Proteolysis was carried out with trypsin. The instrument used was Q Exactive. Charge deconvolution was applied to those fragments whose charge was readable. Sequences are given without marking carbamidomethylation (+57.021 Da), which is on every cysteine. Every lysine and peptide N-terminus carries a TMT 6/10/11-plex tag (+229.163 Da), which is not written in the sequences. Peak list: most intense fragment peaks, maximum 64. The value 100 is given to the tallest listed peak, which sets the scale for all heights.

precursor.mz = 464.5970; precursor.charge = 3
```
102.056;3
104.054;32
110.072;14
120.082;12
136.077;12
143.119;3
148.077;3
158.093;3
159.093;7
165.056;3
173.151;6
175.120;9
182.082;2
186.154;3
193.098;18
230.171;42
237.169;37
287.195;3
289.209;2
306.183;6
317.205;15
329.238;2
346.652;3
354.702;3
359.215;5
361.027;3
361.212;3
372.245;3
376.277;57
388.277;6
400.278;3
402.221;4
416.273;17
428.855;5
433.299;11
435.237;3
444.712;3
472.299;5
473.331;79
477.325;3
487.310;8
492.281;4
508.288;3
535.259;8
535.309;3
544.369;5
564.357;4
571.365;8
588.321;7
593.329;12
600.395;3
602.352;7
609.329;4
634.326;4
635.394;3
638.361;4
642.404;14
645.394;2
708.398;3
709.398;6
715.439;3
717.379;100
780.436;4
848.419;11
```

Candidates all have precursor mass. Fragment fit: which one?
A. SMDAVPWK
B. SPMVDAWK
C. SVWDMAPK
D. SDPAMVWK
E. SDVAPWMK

Select C (SVWDMAPK). b and y ions matched in the spectrum: 2 for A, 2 for B, 9 for C, 2 for D and 2 for E.

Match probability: 99%
Assigned peaks: 376.277 [y1], 473.331 [y2], 237.169 [y2 2+], 544.369 [y3], 317.205 [b1], 416.273 [b2], 602.352 [b3], 717.379 [b4], 848.419 [b5], 289.209 [a1], 388.277 [a2], 104.054 [M immonium], 159.093 [W immonium], 230.171 [cleaved tag]